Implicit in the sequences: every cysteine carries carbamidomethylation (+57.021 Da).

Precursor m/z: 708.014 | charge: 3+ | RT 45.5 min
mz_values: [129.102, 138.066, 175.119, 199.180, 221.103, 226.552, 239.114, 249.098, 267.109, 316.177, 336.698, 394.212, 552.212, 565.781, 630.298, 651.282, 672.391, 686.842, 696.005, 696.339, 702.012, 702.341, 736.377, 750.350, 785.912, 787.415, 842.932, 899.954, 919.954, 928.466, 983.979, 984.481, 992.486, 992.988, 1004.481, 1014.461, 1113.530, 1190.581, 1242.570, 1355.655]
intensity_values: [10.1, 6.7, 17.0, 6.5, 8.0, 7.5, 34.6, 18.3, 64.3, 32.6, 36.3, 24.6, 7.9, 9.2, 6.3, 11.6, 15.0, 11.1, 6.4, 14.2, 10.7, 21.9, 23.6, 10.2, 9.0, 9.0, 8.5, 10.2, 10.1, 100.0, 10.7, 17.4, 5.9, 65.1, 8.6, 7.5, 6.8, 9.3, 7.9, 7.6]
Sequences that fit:
  HEGNNVVIEVEDDGRGLNR: almost certain, 99%
PTMs: none | Monoisotopic mass: 2121.0199 Da | Share of listed intensity explained: 84% | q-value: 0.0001 | Protein's organism: Fervidobacterium pennivorans | Observed mass: 2121.020 Da
Annotated peaks: 175.119: y1+; 239.114: a2+; 249.098: b2-H2O+; 267.109: b2+; 336.698: y6++; 394.212: y7++; 552.212: b5+; 565.781: y10++; 630.298: y11++; 651.282: b6+; 672.391: y6+; 686.842: y12++; 702.012: prec-H2O+++; 702.341: prec-NH3+++; 736.377: y13++; 750.350: b7+; 785.912: y14++; 787.415: y7+; 842.932: y15++; 899.954: y16++; 919.954: y17-NH3++; 928.466: y17++; 983.979: y18-H2O++; 984.481: y18-NH3++; 992.486: b9+; 992.988: y18++; 1014.461: y9-NH3+; 1113.530: y10-NH3+; 1242.570: y11-NH3+; 1355.655: y12-NH3+

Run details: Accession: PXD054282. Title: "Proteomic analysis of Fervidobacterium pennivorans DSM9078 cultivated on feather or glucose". The specimen is from Fervidobacterium pennivorans DSM 9078. Recorded for this sample: strain: DSM 9078; genome: CP003260. Digestion was done with trypsin. The measurements were made on Orbitrap Exploris 480.